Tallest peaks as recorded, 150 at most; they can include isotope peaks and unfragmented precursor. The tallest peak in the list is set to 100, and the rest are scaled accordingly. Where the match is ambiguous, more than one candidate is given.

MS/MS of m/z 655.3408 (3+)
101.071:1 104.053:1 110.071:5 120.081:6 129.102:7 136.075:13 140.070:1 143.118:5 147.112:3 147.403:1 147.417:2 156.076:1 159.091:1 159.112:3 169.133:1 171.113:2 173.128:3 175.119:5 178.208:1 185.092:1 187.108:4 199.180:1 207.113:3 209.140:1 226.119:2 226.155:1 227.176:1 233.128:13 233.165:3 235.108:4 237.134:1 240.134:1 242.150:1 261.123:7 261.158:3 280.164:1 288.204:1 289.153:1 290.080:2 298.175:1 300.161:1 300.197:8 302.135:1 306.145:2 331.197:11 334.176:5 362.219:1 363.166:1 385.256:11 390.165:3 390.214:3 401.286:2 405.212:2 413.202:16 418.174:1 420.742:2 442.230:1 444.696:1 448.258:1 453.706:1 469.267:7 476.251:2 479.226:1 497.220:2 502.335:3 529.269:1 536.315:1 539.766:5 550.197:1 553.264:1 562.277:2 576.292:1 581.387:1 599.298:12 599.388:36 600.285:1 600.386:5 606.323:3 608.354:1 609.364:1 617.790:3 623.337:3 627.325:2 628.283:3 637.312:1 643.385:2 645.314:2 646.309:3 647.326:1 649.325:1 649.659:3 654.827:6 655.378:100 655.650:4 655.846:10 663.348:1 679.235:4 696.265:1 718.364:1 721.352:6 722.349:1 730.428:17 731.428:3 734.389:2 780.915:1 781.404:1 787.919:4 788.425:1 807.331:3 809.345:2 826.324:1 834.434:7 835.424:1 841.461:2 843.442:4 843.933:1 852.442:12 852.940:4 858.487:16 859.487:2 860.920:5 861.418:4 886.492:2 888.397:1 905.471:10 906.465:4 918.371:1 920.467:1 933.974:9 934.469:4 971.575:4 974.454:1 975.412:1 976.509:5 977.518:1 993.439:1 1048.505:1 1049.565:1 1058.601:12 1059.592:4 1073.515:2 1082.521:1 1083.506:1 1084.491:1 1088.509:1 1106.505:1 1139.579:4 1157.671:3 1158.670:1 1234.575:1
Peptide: PYEC(cam)EKVSIQMPTIIR
Estimated probability: 99%
Explained intensity: 41%; Backbone bonds with an ion: 15 of 15; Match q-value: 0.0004; Neutral mass: 1963.001 Da
Fragment assignments: 175.119 (y1); 288.204 (y2); 401.286 (y3); 502.335 (y4); 599.388 (y5); 300.197 (y5 2+); 730.428 (y6); 858.487 (y7); 971.575 (y8); 1058.601 (y9); 1157.671 (y10); 643.385 (y11 2+); 787.919 (y13 2+); 852.442 (y14 2+); 933.974 (y15 2+); 261.123 (b2); 390.165 (b3); 550.197 (b4); 679.235 (b5); 807.331 (b6); 453.706 (b7 2+); 993.439 (b8); 497.220 (b8 2+); 1106.505 (b9); 1234.575 (b10); 617.790 (b10 2+); 841.461 (y7-NH3); 420.742 (y7-H2O 2+); 843.442 (y14-H2O 2+); 843.933 (y14-NH3 2+); 888.397 (b7-H2O); 444.696 (b7-H2O 2+); 975.412 (b8-H2O); 1088.509 (b9-H2O); 233.128 (a2); 649.325 (p-H2O 3+); 649.659 (p-NH3 3+); 159.112 (internal VS-CO); 187.108 (internal VS); 199.180 (internal II-CO); 227.176 (internal II); 242.150 (internal IQ); 290.080 (internal EC(cam)); 418.174 (internal C(cam)EK); 101.071 (Imm-Q); 104.053 (Imm-M); 136.075 (Imm-Y); 600.386 (y5 isotope); 731.428 (y6 isotope); 788.425 (y13 2+ isotope); 852.940 (y14 2+ isotope); 859.487 (y7 isotope); 934.469 (y15 2+ isotope); 1059.592 (y9 isotope); 1158.670 (y10 isotope)

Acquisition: Sample details: run type: standard; material: synthetic tryptic peptide pool. Instrument: Orbitrap Fusion ETD, HCD. Material: synthetic peptides.